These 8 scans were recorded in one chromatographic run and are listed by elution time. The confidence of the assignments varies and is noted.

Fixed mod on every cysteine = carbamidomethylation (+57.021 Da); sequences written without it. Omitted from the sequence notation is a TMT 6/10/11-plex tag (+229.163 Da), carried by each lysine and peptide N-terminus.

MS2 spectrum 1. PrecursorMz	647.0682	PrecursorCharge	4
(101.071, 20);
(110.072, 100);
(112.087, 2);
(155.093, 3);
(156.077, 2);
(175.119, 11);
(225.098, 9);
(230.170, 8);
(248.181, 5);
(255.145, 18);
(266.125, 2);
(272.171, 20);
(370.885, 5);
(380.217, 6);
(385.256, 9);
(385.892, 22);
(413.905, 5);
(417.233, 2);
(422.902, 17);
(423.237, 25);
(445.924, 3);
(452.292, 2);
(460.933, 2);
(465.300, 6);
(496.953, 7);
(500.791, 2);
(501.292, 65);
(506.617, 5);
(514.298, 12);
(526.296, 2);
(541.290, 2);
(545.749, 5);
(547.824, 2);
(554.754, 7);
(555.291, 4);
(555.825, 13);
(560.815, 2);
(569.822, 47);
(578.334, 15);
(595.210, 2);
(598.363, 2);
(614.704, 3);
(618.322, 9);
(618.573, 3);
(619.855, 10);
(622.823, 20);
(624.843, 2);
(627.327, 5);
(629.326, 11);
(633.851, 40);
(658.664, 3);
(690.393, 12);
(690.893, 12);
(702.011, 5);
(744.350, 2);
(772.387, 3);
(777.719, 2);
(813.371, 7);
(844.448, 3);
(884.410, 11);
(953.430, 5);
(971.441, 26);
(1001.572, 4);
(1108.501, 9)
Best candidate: KQGGGDHQIHSAS[Phospho]DDEIPR
Posterior probability: 0.95
Mass error: +0.0 ppm | Measured neutral mass: 2584.244 Da
Fragment assignments:
101.071 → immonium Q
110.072 → immonium H
112.087 → immonium R-NH3
175.119 → y(1)
225.098 → int(HS)
230.170 → tag ion
255.145 → y(2)-NH3
266.125 → int(HQ)
272.171 → y(2)
380.217 → b(7)+++
385.256 → y(3)
422.902 → b(8)+++
423.237 → b(8)+++ isotope
501.292 → b(6)++
514.298 → y(4)
554.754 → y(10)-H3PO4++
560.815 → b(7)-H2O++
569.822 → b(7)++
624.843 → b(8)-H2O++
629.326 → y(5)
633.851 → b(8)++
690.393 → b(9)++
690.893 → b(9)++ isotope
744.350 → y(6)
813.371 → y(7)-H3PO4
884.410 → y(8)-H3PO4
971.441 → y(9)-H3PO4
1001.572 → b(6)
1108.501 → y(10)-H3PO4

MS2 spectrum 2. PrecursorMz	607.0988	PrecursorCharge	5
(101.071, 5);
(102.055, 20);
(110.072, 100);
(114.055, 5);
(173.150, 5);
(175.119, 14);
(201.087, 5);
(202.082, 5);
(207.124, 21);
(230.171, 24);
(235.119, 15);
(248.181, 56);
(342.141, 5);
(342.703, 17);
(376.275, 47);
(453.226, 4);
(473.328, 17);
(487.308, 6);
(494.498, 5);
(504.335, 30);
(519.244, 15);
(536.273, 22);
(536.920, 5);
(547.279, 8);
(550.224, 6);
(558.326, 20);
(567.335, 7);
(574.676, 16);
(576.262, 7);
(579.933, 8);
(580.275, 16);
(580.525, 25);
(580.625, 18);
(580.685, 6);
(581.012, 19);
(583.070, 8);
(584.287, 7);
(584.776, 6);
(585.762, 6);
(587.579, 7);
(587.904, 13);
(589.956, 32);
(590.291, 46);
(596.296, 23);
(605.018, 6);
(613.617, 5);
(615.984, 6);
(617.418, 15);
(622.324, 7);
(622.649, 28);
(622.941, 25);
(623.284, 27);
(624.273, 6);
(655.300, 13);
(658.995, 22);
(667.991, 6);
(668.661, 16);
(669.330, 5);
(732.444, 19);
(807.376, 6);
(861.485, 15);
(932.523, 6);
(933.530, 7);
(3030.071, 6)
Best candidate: RT[Phospho]QSSGQDGRPQEEPHAEDLQK
Posterior probability: 0.50
Runners-up: RTQS[Phospho]SGQDGRPQEEPHAEDLQK, probability 0.35
These differ only in where the modification sits.
Taxon: Mus musculus | Measured neutral mass: 3030.458 Da
Fragment assignments for the leading candidate:
101.071 → immonium Q
102.055 → immonium E
110.072 → immonium H
230.171 → tag ion
342.703 → b(4)-H3PO4++
376.275 → y(1)
487.308 → y(2)-NH3
504.335 → y(2)
536.273 → b(8)-H3PO4++
550.224 → int(PHAED)
617.418 → y(3)
732.444 → y(4)
861.485 → y(5)
932.523 → y(6)

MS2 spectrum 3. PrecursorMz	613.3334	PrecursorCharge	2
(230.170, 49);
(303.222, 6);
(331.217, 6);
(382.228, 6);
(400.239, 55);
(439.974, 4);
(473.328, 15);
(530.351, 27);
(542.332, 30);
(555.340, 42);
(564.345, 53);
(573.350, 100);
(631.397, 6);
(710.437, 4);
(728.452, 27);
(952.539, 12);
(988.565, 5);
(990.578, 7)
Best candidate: TS[Phospho]PTGPK
Posterior probability: 0.98
Mass error: +0.1 ppm | Taxon: Mus musculus | Measured neutral mass: 1224.652 Da
Fragment assignments:
230.170 → tag ion
303.222 → a(1)
331.217 → b(1)
400.239 → b(2)-H3PO4
473.328 → y(2)
530.351 → y(3)
564.345 → precursor-H3PO4++
631.397 → y(4)
710.437 → y(5)-H2O
728.452 → y(5)

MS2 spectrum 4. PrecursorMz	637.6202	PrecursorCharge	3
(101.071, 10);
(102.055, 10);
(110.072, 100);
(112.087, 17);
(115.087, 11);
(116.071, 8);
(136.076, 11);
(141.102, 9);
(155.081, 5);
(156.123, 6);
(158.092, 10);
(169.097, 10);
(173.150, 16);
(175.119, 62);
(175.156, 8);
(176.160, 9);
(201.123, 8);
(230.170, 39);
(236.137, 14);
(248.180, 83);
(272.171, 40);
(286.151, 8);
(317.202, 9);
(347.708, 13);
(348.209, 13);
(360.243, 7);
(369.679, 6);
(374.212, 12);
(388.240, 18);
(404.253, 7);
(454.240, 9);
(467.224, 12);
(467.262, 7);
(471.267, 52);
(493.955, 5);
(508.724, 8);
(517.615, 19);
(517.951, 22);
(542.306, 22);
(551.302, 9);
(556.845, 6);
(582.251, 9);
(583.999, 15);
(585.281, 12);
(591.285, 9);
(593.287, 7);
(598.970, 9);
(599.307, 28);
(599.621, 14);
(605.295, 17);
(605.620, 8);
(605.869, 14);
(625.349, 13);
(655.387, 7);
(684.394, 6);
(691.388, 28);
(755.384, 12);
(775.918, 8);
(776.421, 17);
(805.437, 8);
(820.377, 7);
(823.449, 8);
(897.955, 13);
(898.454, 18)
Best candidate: SAPAS[Phospho]PTHPGLM[Oxidation]S[Phospho]PR
Posterior probability: 0.90
Runners-up: SAPASPT[Phospho]HPGLM[Oxidation]S[Phospho]PR, probability 0.05
These differ only in where the modification sits.
Mass error: +1.4 ppm | Taxon: Mus musculus | Measured neutral mass: 1909.839 Da
Fragment assignments for the leading candidate:
110.072 → immonium H
112.087 → immonium R-NH3
158.092 → y(1)-NH3
175.119 → y(1)
230.170 → tag ion
272.171 → y(2)
317.202 → b(1)
360.243 → a(2)
388.240 → b(2)
625.349 → b(5)-H3PO4
755.384 → y(7)-H3PO4
820.377 → b(6)
823.449 → b(7)-H3PO4

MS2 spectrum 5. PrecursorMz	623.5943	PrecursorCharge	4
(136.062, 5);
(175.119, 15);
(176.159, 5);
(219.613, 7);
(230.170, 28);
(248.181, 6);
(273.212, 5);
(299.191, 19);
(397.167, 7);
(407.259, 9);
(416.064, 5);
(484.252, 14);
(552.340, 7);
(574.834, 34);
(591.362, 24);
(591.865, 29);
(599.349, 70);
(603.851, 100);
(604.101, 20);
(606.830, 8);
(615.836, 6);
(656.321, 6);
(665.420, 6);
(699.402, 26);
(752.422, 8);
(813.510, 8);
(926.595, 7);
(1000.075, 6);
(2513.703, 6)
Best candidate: S[Phospho]PTAGDKDGPTLPSKPR
Posterior probability: 0.90
Mass error: +1.2 ppm | Taxon: Mus musculus | Measured neutral mass: 2490.348 Da
Fragment assignments:
175.119 → y(1)
230.170 → tag ion
397.167 → b(1)
407.259 → y(5)++
591.362 → y(9)++
591.865 → y(9)++ isotope
606.830 → b(8)-H3PO4++
813.510 → y(5)
926.595 → y(6)

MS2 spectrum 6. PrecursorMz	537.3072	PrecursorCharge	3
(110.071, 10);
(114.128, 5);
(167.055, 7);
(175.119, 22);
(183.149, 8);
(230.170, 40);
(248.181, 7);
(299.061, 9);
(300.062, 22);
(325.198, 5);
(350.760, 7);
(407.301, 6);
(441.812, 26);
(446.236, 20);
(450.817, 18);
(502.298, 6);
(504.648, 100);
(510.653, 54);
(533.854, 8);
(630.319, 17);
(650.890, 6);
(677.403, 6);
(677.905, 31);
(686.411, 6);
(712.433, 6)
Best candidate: LKLS[Phospho]PSPSSR
Posterior probability: 0.95
Mass error: -0.5 ppm | Measured neutral mass: 1608.900 Da
Fragment assignments:
175.119 → y(1)
230.170 → tag ion
350.760 → b(2)++
407.301 → b(3)++
441.812 → b(4)-H3PO4++
446.236 → y(4)
504.648 → precursor-H3PO4+++
533.854 → b(6)-H3PO4++
630.319 → y(6)

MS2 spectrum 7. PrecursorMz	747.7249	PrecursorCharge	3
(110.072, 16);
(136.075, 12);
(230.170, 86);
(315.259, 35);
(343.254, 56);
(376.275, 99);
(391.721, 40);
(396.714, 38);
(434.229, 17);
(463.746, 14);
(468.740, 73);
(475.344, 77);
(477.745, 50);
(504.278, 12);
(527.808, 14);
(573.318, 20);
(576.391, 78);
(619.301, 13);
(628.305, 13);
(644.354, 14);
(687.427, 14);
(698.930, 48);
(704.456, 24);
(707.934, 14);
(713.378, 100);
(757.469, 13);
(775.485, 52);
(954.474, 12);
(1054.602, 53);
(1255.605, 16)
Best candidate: GQGTAS[Phospho]PGSVSDLAQTVK
Posterior probability: 0.99
Mass error: +3.3 ppm | Taxon: Mus musculus | Measured neutral mass: 2240.153 Da
Fragment assignments:
230.170 → tag ion
376.275 → y(1)
475.344 → y(2)
573.318 → b(4)
576.391 → y(3)
644.354 → b(5)
687.427 → y(4)-NH3
713.378 → b(6)-H3PO4
757.469 → y(5)-H2O
775.485 → y(5)
954.474 → b(9)-H3PO4
1255.605 → b(12)-H3PO4

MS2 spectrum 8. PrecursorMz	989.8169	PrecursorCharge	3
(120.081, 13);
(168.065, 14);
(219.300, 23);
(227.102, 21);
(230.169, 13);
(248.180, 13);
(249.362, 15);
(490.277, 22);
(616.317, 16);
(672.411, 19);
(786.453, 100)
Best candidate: TDLLNPEEAEDQLADIASVGS[Phospho]PFAR
Posterior probability: 0.60
Measured neutral mass: 2966.429 Da
Fragment assignments:
120.081 → immonium F
227.102 → int(PE)
230.169 → tag ion
490.277 → y(4)
616.317 → y(6)-H3PO4
672.411 → b(4)
786.453 → b(5)

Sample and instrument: Sample source (organism): Mus musculus. Phosphoproteomics of mouse models of neurodegeneration (CK-p25, 5XFAD, Tau P301S) in hippocampus and cortex, compared with wild-type or control mice. TMT-multiplexed peptides were enriched for phosphotyrosine, MAPK/CDK substrate motifs or global phosphopeptides. Urea lysis, trypsin digestion, TMT 6/10-plex labelling, pTyr IP plus IMAC, pSer/pThr motif IP, high-pH fractionation, Fe-NTA; nanoLC-MS/MS on Q Exactive Plus/HF-X Orbitrap, HCD. Conditions of this sample: method: TMT labelled, phosphopeptide enrichment, LC-MS/MS. Digested with trypsin. The experiment used HCD for fragmentation.